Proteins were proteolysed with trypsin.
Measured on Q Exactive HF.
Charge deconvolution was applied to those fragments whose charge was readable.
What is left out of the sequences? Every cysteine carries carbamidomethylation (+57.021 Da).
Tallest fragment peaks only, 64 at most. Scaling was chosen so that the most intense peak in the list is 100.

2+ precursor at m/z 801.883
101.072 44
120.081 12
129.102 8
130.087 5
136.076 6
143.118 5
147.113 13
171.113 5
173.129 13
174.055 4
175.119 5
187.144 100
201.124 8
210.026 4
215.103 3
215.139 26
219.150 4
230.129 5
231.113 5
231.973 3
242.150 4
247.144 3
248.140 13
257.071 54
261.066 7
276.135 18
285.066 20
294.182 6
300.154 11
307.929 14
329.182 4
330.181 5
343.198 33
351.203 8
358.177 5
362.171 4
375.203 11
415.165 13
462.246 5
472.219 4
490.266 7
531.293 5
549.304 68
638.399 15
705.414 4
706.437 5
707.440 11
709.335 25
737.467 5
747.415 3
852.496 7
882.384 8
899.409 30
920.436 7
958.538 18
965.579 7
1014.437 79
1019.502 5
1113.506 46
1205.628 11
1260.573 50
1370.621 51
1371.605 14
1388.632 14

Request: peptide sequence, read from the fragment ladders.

From precursor m/z 801.883 and charge 2+, the neutral mass comes to 1601.751 Da.

y series, read from the C-terminus, beginning at water plus a proton (19.018):
y1 147.113: +128.095 = K
y2 294.182: +147.069 = F
y3 351.203: +57.021 = G
y5 549.304: +198.101 = possibly P + T
y6 709.335: +160.031 = C(+57.02)
y7 899.409: +190.074 = W(+3.99)
y8 1014.437: +115.028 = D
y9 1113.506: +99.069 = V
y10 1260.573: +147.067 = F
y11 1388.632: +128.059 = Q
What is left from the last y ion to MH+: 214.13 = possibly L/I + T

b ladder, starting at 1.007 for a proton, read from the N-terminus:
b2 215.139: +214.132 = possibly L/I + T
b3 343.198: +128.059 = Q
b4 490.266: +147.068 = F

These singly charged ions give only part of the sequence: {214.132}QFVDW[+3.9949]C{198.101}GFK.

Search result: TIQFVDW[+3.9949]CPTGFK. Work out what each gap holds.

214.132 = TI (calculated 214.132)
198.101 = PT (calculated 198.100)
Total: 1601.755 Da calculated, 1601.751 Da from the precursor.

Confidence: 0.90
Marked peaks: y1 147.11; y2 294.18; y3 351.20; y5 549.30; y6 709.34; y7 899.41; y8 1014.44; y9 1113.51; y10 1260.57; y11 1388.63; b2 215.14; b3 343.20; b4 490.27; y1-H2O 129.10; y1-NH3 130.09; y5-H2O 531.29; y7-NH3 882.38; y11-H2O 1370.62; y11-NH3 1371.61; a2 187.14; int. VD 215.10; int. FV-CO 219.15; int. IQ 242.15; int. FV 247.14; int. QF-CO 248.14; int. QF 276.14; int. FVD 362.17; int. QFV 375.20; immonium Q 101.07; immonium F 120.08